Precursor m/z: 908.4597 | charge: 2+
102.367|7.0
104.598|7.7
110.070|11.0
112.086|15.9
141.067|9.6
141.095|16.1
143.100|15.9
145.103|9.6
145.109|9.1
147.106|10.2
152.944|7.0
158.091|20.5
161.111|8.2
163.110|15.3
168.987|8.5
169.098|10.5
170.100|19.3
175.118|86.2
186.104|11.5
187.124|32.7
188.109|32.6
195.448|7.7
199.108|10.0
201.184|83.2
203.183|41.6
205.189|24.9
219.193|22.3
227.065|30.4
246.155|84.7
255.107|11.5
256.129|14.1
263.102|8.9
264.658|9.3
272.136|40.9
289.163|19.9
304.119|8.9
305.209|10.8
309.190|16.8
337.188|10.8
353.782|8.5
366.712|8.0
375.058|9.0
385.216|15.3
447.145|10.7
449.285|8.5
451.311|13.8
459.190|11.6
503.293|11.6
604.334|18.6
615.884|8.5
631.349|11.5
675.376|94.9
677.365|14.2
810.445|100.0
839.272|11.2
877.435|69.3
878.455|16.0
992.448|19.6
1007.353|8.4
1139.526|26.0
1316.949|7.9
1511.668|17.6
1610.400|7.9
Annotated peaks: immonium R-NH3 112.086 | y(1)-NH3 158.091 | y(1) 175.118 | b(2)-H2O 227.065 | y(2)-NH3 272.136 | y(2) 289.163 | cleaved tag 305.209 | y(3)-NH3 385.216 | y(4) 503.293 | y(5) 604.334 | y(6) 675.376 | b(3) 677.365 | y(8) 877.435 | y(9) 992.448 | y(10) 1139.526
What it could be:
* (ac)-SDK(itraq8)FDSDATTLNR (90%)
Modifications: acetylation on the N-terminus and an iTRAQ 8-plex tag on K3 | Molecular formula: C69[13C]7H122N21[15N]O29 | Monoisotopic mass: 1814.8953 Da | Precursor mass error: +5.2 ppm | Backbone bonds with an ion: 8 of 12 | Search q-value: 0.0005 | Protein: Fructose-1,6-bisphosphatase, cytosolic (FBP, B7GAR0) | Measured neutral mass: 1814.905 Da

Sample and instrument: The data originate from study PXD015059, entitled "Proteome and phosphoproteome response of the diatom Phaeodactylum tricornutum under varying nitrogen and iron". The material is from Phaeodactylum tricornutum. Trypsin digestion, iTRAQ 8-plex labelling, fractionation, IMAC phosphopeptide enrichment for phospho runs, LC-MS/MS on LTQ Orbitrap Velos or Velos Pro. Recorded for this sample: material: cells. Peptides were produced with trypsin as the protease. Data acquired on LTQ Orbitrap Velos.